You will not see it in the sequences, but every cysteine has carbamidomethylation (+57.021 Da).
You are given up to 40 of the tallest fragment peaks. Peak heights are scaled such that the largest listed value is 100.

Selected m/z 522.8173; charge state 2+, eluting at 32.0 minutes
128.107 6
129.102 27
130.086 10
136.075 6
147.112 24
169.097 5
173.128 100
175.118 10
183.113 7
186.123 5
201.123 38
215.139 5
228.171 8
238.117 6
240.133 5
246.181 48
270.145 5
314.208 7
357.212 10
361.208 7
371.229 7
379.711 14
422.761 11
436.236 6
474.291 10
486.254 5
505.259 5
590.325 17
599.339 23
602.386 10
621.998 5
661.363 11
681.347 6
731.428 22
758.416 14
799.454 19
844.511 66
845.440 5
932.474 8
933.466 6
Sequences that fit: {"SILEKLDVK": 0.99}
Modified residues: none; Elemental formula: C47H85N11O15; Share of listed intensity explained: 72%; Backbone bonds with an ion: 7 of 8; Source protein: Hypothetical lipoprotein (Fjoh_2216, A5FHS5); Taxon: Flavobacterium johnsoniae; Order taken from the database: S1-I2
Labelled peaks: 173.13 [a2]; 844.51 [y7]; 246.18 [y2]; 201.12 [b2]; 129.10 [y1-H2O]; 147.11 [y1]; 731.43 [y6]; 799.45 [b7]; 422.76 [y7^2+]; 130.09 [y1-NH3]; 602.39 [y5]; 474.29 [y4]; 357.21 [y6-H2O^2+]; 228.17 [y2-H2O]; 361.21 [y3]; 371.23 [int. LEK]; 183.11 [b2-H2O]; 314.21 [b3]; 486.25 [int. EKLD]
Probably co-isolated: LSSPATLNSR [z=2] - 175.12 [y1]; 590.33 [y5]; 661.36 [y6]; 758.42 [y7]; 932.47 [y9]

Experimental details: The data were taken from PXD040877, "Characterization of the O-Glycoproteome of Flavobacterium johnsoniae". Material from Flavobacterium johnsoniae UW101 was analysed. The sample: strain: UW101; extract: SDS-PAGE gel bands, trypsin digest. The sample was digested using trypsin. Spectrometer: Orbitrap Fusion Lumos.